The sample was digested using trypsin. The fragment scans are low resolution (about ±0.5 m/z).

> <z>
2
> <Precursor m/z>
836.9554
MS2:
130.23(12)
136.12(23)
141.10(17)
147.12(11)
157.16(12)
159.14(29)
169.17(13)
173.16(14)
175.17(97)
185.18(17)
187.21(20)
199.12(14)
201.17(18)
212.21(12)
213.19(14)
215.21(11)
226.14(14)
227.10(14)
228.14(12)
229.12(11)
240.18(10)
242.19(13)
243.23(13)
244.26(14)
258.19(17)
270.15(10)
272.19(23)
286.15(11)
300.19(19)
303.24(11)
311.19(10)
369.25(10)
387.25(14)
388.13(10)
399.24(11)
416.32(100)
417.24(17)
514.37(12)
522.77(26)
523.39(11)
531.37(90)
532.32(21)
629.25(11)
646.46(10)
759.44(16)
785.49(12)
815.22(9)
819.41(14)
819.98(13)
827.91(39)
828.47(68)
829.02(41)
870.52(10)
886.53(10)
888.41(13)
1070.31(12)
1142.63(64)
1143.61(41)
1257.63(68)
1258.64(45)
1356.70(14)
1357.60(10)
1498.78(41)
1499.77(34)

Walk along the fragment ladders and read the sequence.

The precursor appears at m/z 836.9554 with charge 2+; its neutral mass is 1671.896 Da.

y series, C-terminal residue first, counted from water plus a proton (19.018):
y1 175.17: +156.15 = R
y2 303.24: +128.07 = K/Q
y3 416.32: +113.08 = L/I
y4 531.37: +115.05 = D
y5 646.46: +115.09 = D
y6 759.44: +112.98 = L/I
y7 888.41: +128.97 = E
Last y -> MH+ (whole peptide): 784.49 = an unread stretch

b series, N-terminal end first, starting from the mass of a proton (1.007):
b2 300.19: +299.18 = a mass that would fit L/I + W
b3 387.25: +87.06 = S
b5 629.25: +242.00 = a mass that would fit E + L/I, or K/Q + N
b6 785.49: +156.24 = R
b ion 1142.63: +357.14 = an unread stretch
b ion 1257.63: +115.00 = D
b ion 1498.78: +241.15 = a mass that would fit K/Q + L/I
Spacing between the final b ion and MH+ minus water: 156.11 = R

Partial sequence: {299.18}S{242.00}RELDDL(K/Q)R. L stands for leucine or isoleucine, which have the same mass.

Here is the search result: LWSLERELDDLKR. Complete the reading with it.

LW accounts for the 299.18 gap (calc. 299.163).
LE accounts for the 242.00 gap (calc. 242.127).
Calculated mass 1671.894 Da; observed 1671.896 Da.

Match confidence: 99%
Marked peaks: 157.16 = y1-H2O, 159.14 = imm W, 175.17 = y1, 272.19 = a2, 286.15 = y2-NH3, 300.19 = b2, 303.24 = y2, 369.25 = b3-H2O, 387.25 = b3, 399.24 = y3-NH3, 416.32 = y3, 417.24 = y3 iso1, 514.37 = y4-NH3 or b8 2+, 522.77 = y8 2+, 531.37 = y4, 532.32 = y4 iso1, 629.25 = b5, 646.46 = y5, 759.44 = y6, 785.49 = b6, 827.91 = precursor-H2O 2+, 870.52 = y7-H2O, 886.53 = a7, 888.41 = y7, 1142.63 = b9, 1143.61 = b9 iso1, 1257.63 = b10, 1258.64 = b10 iso1, 1356.70 = y11-NH3, 1357.60 = y11-NH3 iso1, 1498.78 = b12, 1499.77 = b12 iso1